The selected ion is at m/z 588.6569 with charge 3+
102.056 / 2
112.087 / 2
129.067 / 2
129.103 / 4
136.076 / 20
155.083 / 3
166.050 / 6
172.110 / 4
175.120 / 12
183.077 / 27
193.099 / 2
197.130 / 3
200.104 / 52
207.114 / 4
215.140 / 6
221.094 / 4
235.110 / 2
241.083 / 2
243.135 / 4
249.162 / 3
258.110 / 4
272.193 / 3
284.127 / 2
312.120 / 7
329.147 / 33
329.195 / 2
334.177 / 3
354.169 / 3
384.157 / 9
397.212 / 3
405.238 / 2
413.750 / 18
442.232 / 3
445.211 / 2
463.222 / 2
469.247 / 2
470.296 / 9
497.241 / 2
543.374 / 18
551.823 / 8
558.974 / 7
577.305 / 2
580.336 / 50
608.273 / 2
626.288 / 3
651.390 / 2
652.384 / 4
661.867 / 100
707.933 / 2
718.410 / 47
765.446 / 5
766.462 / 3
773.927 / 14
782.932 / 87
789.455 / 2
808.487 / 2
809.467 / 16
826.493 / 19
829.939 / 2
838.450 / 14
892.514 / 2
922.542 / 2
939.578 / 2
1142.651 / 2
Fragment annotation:
102.056: imm E
112.087: imm R-NH3
136.076: imm Y
172.110: a2
175.120: y1
183.077: b2-NH3
193.099: internal-YG-CO
200.104: b2
215.140: internal-EI-CO
221.094: internal-YG
243.135: internal-EI
258.110: internal-QE
272.193: y4 2+
284.127: internal-PAD
312.120: b3-NH3
329.147: b3
334.177: internal-IYG
384.157: internal-YGY
397.212: internal-LPAD
405.238: y7-NH3 2+
413.750: y7 2+
442.232: b4
463.222: internal-EIYG
470.296: y8 2+
497.241: internal-IYGY
543.374: y4
551.823: y9 2+
580.336: y10 2+
652.384: internal-PADVLR
661.867: y11 2+
718.410: y12 2+
773.927: y13-H2O 2+
782.932: y13 2+
808.487: y7-H2O
809.467: y7-NH3
826.493: y7
838.450: y14-NH3 2+
939.578: y8
Likeliest peptide: AQEIYGYLPADVLRR, confident
Monoisotopic mass: 1762.9366 Da
Error: +6.9 ppm
Intensity explained: 89%
Cleavages seen: 9 of 14
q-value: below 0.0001
Species: Acididesulfobacillus acetoxydans

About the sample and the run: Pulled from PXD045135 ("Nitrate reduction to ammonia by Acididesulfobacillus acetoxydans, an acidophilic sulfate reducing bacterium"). The material is from Acididesulfobacillus acetoxydans. Enzyme: trypsin. Instrument used: Orbitrap Exploris 480. Fragmentation used: HCD.